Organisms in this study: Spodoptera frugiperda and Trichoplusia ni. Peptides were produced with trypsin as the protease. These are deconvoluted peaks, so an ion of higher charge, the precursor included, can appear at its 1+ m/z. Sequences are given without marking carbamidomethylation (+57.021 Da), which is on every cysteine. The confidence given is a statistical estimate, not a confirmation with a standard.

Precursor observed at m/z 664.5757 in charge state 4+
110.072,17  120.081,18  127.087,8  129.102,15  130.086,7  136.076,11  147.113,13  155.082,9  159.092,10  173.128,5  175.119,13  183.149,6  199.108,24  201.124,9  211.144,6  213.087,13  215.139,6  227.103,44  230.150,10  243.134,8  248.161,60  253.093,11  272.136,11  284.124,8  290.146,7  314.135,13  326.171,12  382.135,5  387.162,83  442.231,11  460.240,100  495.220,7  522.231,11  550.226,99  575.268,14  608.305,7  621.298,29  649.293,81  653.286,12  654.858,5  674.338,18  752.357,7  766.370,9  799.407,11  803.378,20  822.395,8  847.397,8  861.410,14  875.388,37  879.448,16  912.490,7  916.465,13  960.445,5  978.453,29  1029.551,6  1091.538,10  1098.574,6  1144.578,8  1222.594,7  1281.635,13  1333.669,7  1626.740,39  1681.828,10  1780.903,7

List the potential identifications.
RDN(deam)YVPEVSALEHDIIEVDPDTK, high, 99%

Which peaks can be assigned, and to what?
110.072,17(imm(H))  120.081,18(?)  127.087,8(?)  129.102,15(y1-H2O)  130.086,7(y1-NH3)  136.076,11(imm(Y))  147.113,13(y1)  155.082,9(?)  159.092,10(?)  173.128,5(?)  175.119,13(?)  183.149,6(?)  199.108,24(internal PE-CO)  201.124,9(?)  211.144,6(?)  213.087,13(internal DP)  215.139,6(internal LE-CO)  227.103,44(internal PE)  230.150,10(y2-H2O)  243.134,8(internal LE)  248.161,60(y2)  253.093,11(internal HD)  272.136,11(b2)  284.124,8(?)  290.146,7(?)  314.135,13(internal PDT)  326.171,12(internal VPE)  382.135,5(internal EHD)  387.162,83(b3)  442.231,11(y4-H2O)  460.240,100(y4)  495.220,7(internal LEHD)  522.231,11(a4)  550.226,99(b4)  575.268,14(y5)  608.305,7(?)  621.298,29(a5)  649.293,81(b5)  653.286,12(?)  654.858,5(?)  674.338,18(y6)  752.357,7(?)  766.370,9(?)  799.407,11(?)  803.378,20(y7)  822.395,8(?)  847.397,8(a7)  861.410,14(b15-H2O²⁺)  875.388,37(b7)  879.448,16(?)  912.490,7(?)  916.465,13(y8)  960.445,5(?)  978.453,29(?)  1029.551,6(y9)  1091.538,10(?)  1098.574,6(?)  1144.578,8(y10)  1222.594,7(?)  1281.635,13(y11)  1333.669,7(?)  1626.740,39(b14)  1681.828,10(y15)  1780.903,7(y16)

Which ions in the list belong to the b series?
b2, b3, b4, b5, b7 and b14.

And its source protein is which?
Small ribosomal subunit protein eS17 (RpS17, Q962R2, Spodoptera frugiperda), residues 81 to 103; it is shared, with other genes numbering 1.

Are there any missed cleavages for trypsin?
Yes; the enzyme missed 1, after R1.

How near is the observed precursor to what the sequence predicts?
The error is +1.0 ppm relative to the theoretical m/z of 664.5751.